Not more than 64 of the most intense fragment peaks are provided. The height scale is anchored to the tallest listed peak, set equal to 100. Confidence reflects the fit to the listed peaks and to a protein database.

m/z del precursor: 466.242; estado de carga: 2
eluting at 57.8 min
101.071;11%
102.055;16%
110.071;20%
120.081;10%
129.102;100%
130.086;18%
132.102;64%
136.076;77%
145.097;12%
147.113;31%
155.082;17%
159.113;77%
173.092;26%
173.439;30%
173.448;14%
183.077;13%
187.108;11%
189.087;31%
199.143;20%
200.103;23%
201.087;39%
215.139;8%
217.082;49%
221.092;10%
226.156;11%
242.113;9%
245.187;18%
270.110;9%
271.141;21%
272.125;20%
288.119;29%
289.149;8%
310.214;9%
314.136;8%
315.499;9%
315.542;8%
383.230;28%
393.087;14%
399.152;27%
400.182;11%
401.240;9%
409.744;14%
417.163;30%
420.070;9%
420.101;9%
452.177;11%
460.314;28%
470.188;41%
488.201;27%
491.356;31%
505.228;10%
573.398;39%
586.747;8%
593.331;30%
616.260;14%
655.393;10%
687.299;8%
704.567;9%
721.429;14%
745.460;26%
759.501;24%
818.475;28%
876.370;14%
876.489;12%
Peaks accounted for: {"132.102": "y1", "217.082": "b2", "470.188": "b5-18", "189.087": "a2", "417.163": "b4", "288.119": "b3", "488.201": "b5", "399.152": "b4-18", "271.141": "int. AQA", "272.125": "int. AEA", "245.187": "y2", "102.055": "immonium E", "616.260": "b6", "400.182": "int. AEAQ", "101.071": "immonium Q", "270.110": "b3-18", "687.299": "b7"}
Likeliest peptide: SEAEAQALL 99%
Chemical formula: C39H66N10O16
Calculated monoisotopic mass: 930.4658 Da
Share of listed intensity explained: 30%
Backbone bonds with an ion: 7 of 8
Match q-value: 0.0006
Source protein: Glucosidase 2 subunit beta (PRKCSH, P14314)
Protein positions: 249-257
Organism: Homo sapiens
Order not fixed by the main ion series: S1-E2

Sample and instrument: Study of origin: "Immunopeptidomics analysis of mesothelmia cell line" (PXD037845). Species sampled: Homo sapiens. Note that the peptides were measured with no protease digestion. The peptides were measured on Orbitrap Fusion.